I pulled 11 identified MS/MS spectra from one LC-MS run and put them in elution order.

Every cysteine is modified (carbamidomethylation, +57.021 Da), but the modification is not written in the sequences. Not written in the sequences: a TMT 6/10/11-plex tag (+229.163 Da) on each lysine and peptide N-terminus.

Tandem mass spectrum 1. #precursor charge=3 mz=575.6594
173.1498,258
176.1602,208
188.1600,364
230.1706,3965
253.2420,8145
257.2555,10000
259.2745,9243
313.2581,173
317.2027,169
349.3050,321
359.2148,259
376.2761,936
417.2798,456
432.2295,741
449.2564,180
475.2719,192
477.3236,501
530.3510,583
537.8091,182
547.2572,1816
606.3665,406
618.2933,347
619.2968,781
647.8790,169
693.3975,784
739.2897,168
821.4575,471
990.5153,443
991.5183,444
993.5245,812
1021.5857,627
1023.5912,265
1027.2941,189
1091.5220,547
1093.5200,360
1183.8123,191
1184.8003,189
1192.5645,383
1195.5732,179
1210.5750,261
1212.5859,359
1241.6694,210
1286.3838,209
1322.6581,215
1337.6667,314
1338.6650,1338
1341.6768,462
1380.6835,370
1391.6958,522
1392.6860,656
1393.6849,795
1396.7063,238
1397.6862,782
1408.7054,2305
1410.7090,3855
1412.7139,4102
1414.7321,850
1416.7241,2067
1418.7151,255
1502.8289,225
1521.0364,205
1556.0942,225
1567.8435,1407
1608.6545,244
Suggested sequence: SDDKQSETK
Conf.: 0.90
Bond coverage: 8 of 8; Species: Mytilus galloprovincialis; Order not shown by the fragments: none
Fragment matches:
376.2761  y1
477.3236  y2
606.3665  y3
693.3975  y4
821.4575  y5
317.2027  b1
432.2295  b2
547.2572  b3
230.1706  cleaved tag

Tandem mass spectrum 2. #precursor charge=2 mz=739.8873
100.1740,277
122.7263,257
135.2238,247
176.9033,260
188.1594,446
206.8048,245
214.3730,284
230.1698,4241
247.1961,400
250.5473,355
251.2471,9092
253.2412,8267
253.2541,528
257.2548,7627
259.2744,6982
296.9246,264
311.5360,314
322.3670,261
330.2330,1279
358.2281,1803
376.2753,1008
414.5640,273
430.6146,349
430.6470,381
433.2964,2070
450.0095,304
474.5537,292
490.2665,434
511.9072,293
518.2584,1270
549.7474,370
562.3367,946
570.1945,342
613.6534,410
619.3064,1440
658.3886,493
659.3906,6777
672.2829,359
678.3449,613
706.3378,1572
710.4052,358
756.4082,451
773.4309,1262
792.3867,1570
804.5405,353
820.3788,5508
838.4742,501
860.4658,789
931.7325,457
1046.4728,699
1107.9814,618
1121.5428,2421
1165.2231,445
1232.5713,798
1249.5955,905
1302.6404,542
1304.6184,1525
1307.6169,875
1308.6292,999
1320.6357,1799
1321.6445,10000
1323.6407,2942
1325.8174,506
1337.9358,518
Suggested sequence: QCTSNPEGK
Conf.: 0.99
Bond coverage: 8 of 8; Species: Mytilus galloprovincialis; Order not shown by the fragments: none
Fragment matches:
376.2753  y1
433.2964  y2
562.3367  y3
659.3906  y4
773.4309  y5
860.4658  y6
1121.5428  y8
358.2281  b1
518.2584  b2
619.3064  b3
706.3378  b4
820.3788  b5
1046.4728  b7
756.4082  y5-NH3
330.2330  a1
490.2665  a2
678.3449  a4
792.3867  a5
230.1698  cleaved tag

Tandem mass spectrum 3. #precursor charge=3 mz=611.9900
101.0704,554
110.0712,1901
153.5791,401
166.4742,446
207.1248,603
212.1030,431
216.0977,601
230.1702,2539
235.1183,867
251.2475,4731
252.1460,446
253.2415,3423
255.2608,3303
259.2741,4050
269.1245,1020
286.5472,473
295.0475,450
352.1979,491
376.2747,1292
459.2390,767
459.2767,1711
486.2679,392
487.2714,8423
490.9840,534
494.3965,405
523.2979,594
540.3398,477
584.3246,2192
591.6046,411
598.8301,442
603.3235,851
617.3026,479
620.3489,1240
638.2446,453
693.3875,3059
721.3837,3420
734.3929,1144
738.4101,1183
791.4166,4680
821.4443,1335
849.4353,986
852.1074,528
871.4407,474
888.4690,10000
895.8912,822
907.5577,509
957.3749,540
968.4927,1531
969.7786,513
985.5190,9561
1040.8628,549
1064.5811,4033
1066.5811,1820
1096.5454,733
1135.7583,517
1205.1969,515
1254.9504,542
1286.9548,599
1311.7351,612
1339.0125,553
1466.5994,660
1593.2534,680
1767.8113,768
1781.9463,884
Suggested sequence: EGAPHQPPGGGPPGPPR
Conf.: 0.99
Bond coverage: 9 of 16; Species: Mytilus galloprovincialis; Order not shown by the fragments: E1-A3, P13-R17
Fragment matches:
523.2979  y5
620.3489  y6
734.3929  y8
791.4166  y9
888.4690  y10
985.5190  y11
487.2714  b3
584.3246  b4
721.3837  b5
849.4353  b6
352.1979  y3-NH3
603.3235  y6-NH3
871.4407  y10-NH3
968.4927  y11-NH3
1096.5454  y12-NH3
617.3026  y13-NH3²⁺
459.2767  a3
693.3875  a5
821.4443  a6
207.1248  int PH-CO
212.1030  int PGG
235.1183  int PH
269.1245  int PGGG
101.0704  Imm-Q
110.0712  Imm-H
230.1702  cleaved tag

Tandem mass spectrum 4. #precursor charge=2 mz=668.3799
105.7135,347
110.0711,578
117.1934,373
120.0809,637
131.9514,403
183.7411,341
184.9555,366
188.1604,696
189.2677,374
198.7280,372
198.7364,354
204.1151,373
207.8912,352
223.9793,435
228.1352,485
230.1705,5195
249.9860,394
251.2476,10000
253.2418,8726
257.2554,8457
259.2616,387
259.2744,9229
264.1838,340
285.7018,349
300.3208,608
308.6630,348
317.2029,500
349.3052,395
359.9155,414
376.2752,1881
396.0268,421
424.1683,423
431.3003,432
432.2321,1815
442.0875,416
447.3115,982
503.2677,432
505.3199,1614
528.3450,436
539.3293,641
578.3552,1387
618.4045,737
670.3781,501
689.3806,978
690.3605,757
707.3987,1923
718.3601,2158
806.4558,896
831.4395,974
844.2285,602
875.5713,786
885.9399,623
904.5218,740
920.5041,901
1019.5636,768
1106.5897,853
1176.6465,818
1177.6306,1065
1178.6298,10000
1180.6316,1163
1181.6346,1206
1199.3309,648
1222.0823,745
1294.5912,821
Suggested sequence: SDASQLEK
Conf.: 0.90
Bond coverage: 6 of 7; Species: Mytilus galloprovincialis; Order not shown by the fragments: S4-Q5
Fragment matches:
376.2752  y1
505.3199  y2
618.4045  y3
904.5218  y6
1019.5636  y7
317.2029  b1
432.2321  b2
503.2677  b3
718.3601  b5
831.4395  b6
690.3605  a5
230.1705  cleaved tag

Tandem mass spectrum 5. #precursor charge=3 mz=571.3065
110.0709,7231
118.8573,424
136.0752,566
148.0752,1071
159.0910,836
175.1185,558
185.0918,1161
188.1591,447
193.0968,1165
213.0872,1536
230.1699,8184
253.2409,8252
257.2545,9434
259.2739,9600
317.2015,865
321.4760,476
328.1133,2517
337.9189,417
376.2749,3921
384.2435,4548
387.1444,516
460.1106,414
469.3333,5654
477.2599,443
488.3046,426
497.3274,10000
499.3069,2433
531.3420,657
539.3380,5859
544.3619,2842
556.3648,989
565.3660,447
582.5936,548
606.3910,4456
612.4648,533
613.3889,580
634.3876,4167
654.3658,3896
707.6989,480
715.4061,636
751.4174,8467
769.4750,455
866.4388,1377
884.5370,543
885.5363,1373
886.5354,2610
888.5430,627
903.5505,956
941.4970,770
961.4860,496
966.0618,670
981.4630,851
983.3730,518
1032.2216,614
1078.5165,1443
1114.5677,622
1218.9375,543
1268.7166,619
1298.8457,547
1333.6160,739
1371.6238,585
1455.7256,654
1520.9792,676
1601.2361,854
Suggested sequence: PGIHPDDPDYK
Conf.: 0.99
Bond coverage: 9 of 10; Species: Mytilus galloprovincialis; Order not shown by the fragments: P1-G2
Fragment matches:
376.2749  y1
539.3380  y2
654.3658  y3
751.4174  y4
866.4388  y5
981.4630  y6
1078.5165  y7
384.2435  b2
497.3274  b3
634.3876  b4
961.4860  b7
469.3333  a3
606.3910  a4
185.0918  int PD-CO
213.0872  int PD
328.1133  int PDD
110.0709  Imm-H
136.0752  Imm-Y
230.1699  cleaved tag

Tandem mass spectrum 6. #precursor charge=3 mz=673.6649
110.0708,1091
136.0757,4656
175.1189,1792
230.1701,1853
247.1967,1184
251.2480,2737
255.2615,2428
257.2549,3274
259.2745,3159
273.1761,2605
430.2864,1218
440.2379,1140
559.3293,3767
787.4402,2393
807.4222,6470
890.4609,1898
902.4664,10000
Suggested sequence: TVELDDYM(ox)GGGPVQHR
Conf.: 0.90
Bond coverage: 7 of 15; Species: Mytilus galloprovincialis; Order not shown by the fragments: T1-V2, L4-D5, Y7-M8, G9-V13, Q14-H15
Fragment matches:
175.1189  y1
440.2379  y3
807.4222  y8
430.2864  b2
559.3293  b3
787.4402  b5
902.4664  b6
890.4609  y9-CH4SO
110.0708  Imm-H
136.0757  Imm-Y
230.1701  cleaved tag

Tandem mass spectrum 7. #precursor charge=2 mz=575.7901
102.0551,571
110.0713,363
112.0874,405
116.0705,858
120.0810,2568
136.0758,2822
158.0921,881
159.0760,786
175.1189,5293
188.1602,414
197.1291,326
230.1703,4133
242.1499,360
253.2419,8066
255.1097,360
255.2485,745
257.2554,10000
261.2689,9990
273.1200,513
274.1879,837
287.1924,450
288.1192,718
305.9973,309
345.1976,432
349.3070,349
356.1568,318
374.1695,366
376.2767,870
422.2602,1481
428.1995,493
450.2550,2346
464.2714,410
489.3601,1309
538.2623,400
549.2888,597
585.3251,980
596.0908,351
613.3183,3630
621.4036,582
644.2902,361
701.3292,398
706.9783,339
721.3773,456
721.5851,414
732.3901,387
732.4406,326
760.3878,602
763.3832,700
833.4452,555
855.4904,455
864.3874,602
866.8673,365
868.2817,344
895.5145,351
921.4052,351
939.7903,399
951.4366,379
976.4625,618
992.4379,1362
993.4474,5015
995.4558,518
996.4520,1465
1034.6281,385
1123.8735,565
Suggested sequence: GYYFTDR
Conf.: 0.98
Bond coverage: 5 of 6; Species: Mytilus galloprovincialis; Order not shown by the fragments: T5-D6
Fragment matches:
175.1189  y1
538.2623  y4
701.3292  y5
864.3874  y6
287.1924  b1
450.2550  b2
613.3183  b3
760.3878  b4
976.4625  b6
158.0921  y1-NH3
273.1200  y2-NH3
374.1695  y3-NH3
422.2602  a2
585.3251  a3
732.3901  a4
112.0874  Imm-R-NH3
120.0810  Imm-F
136.0758  Imm-Y
230.1703  cleaved tag

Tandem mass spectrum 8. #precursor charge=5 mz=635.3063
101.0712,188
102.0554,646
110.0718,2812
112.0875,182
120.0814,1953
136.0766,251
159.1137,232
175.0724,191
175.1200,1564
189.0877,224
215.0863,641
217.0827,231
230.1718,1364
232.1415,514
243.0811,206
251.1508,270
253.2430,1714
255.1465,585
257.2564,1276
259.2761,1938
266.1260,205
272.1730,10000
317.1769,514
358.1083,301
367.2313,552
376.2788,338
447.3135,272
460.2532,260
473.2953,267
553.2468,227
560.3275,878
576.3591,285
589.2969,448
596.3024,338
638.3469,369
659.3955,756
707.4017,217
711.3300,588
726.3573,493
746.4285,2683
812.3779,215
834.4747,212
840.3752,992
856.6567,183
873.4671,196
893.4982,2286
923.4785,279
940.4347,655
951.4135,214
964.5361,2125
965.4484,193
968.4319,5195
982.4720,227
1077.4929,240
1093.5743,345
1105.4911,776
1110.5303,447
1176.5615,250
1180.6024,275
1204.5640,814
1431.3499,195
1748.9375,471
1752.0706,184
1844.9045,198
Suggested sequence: HNDDEQHVWESDSEAFSVSKDPR
Conf.: 0.90
Bond coverage: 9 of 22; Species: Mytilus galloprovincialis; Order not shown by the fragments: N2-D3, W9-D21
Fragment matches:
175.1200  y1
272.1730  y2
367.2313  b1
596.3024  b3
711.3300  b4
840.3752  b5
968.4319  b6
1105.4911  b7
553.2468  b7²⁺
1204.5640  b8
255.1465  y2-NH3
951.4135  b6-NH3
812.3779  a5
940.4347  a6
1077.4929  a7
1176.5615  a8
189.0877  int ES-CO
217.0827  int ES
266.1260  int QH
473.2953  int KD
560.3275  int SKD
659.3955  int VSKD
101.0712  Imm-Q
102.0554  Imm-E
110.0718  Imm-H
112.0875  Imm-R-NH3
120.0814  Imm-F
230.1718  cleaved tag

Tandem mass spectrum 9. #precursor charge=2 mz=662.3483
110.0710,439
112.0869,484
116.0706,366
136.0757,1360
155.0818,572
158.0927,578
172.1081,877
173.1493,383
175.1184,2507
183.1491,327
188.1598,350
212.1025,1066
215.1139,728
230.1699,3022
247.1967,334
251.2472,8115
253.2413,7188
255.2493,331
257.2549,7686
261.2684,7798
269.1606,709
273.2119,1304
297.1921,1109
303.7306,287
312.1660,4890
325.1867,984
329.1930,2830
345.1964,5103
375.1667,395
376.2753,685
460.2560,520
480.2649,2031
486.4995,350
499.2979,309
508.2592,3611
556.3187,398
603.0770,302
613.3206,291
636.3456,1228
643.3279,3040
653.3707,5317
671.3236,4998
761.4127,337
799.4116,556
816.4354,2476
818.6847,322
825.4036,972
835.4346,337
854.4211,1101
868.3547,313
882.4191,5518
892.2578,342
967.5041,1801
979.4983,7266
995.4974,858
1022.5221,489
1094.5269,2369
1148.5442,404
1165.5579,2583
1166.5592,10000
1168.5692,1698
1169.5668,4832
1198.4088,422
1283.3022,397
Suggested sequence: DYYPGGLPGR
Conf.: 0.99
Bond coverage: 8 of 9; Species: Mytilus galloprovincialis; Order not shown by the fragments: P8-G9
Fragment matches:
175.1184  y1
329.1930  y3
499.2979  y5
556.3187  y6
653.3707  y7
816.4354  y8
979.4983  y9
345.1964  b1
508.2592  b2
671.3236  b3
825.4036  b5
882.4191  b6
995.4974  b7
158.0927  y1-NH3
215.1139  y2-NH3
312.1660  y3-NH3
636.3456  y7-NH3
799.4116  y8-NH3
480.2649  a2
643.3279  a3
854.4211  a6
967.5041  a7
155.0818  int PG
212.1025  int PGG
325.1867  int PGGL
375.1667  int YPGG
112.0869  Imm-R-NH3
136.0757  Imm-Y
230.1699  cleaved tag

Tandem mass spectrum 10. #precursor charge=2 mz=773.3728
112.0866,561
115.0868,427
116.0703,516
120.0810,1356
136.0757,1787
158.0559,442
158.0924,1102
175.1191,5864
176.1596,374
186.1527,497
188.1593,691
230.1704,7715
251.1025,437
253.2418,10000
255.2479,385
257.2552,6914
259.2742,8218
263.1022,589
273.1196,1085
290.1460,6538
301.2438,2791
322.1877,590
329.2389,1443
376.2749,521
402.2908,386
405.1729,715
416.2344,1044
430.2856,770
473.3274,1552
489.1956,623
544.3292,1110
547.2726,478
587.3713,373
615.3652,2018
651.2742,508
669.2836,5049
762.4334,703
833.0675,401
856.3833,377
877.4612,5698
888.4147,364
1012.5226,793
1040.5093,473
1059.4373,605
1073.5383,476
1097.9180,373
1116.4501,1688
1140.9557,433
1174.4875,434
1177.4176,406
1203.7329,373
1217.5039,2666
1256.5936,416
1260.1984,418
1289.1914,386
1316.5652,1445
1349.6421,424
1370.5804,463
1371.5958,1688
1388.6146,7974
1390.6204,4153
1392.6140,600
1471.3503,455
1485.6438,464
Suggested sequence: VTGGAFDYTDDR
Conf.: 0.99
Bond coverage: 10 of 11; Species: Mytilus galloprovincialis; Order not shown by the fragments: Y8-T9
Fragment matches:
175.1191  y1
290.1460  y2
405.1729  y3
669.2836  y5
1059.4373  y9
1116.4501  y10
1217.5039  y11
329.2389  b1
430.2856  b2
544.3292  b4
615.3652  b5
762.4334  b6
877.4612  b7
1256.5936  b10
158.0924  y1-NH3
273.1196  y2-NH3
489.1956  y4-NH3
651.2742  y5-H2O
301.2438  a1
402.2908  a2
587.3713  a5
263.1022  int FD
112.0866  Imm-R-NH3
120.0810  Imm-F
136.0757  Imm-Y
230.1704  cleaved tag

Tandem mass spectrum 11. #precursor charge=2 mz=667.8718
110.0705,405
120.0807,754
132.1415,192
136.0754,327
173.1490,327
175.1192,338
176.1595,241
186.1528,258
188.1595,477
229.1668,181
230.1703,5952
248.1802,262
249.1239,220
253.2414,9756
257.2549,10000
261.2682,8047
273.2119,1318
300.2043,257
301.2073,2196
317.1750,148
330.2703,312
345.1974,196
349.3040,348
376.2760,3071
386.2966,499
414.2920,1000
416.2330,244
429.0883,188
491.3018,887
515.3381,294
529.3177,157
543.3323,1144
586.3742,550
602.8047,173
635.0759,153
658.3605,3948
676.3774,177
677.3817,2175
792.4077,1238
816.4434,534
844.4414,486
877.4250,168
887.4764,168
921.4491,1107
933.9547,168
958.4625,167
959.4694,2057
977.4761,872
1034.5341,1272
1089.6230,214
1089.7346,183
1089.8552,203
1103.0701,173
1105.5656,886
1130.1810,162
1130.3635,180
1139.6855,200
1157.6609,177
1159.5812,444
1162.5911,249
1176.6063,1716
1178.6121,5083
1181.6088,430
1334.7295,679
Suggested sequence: ALEDWDK
Conf.: 0.99
Bond coverage: 6 of 6; Species: Mytilus galloprovincialis; Order not shown by the fragments: none
Fragment matches:
376.2760  y1
491.3018  y2
677.3817  y3
792.4077  y4
921.4491  y5
1034.5341  y6
301.2073  b1
414.2920  b2
543.3323  b3
658.3605  b4
844.4414  b5
959.4694  b6
273.2119  a1
386.2966  a2
515.3381  a3
816.4434  a5
1334.7295  p
230.1703  cleaved tag

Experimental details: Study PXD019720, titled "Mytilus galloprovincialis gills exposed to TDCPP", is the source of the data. The sample under study is from Mytilus galloprovincialis. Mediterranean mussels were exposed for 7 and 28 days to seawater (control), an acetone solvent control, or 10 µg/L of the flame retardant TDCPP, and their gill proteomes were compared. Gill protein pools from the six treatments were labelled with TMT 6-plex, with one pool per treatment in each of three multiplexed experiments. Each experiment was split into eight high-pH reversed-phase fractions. The sample: run type: fraction series; material: gills; mixed conditions: control, solvent control (acetone) and TDCPP 10 µg/L at 7 and 28 days; extract: high pH reversed-phase peptide fraction; fraction: fraction 3. Protein digestion was performed with trypsin. The experiment used LTQ Orbitrap Elite as its mass spectrometer.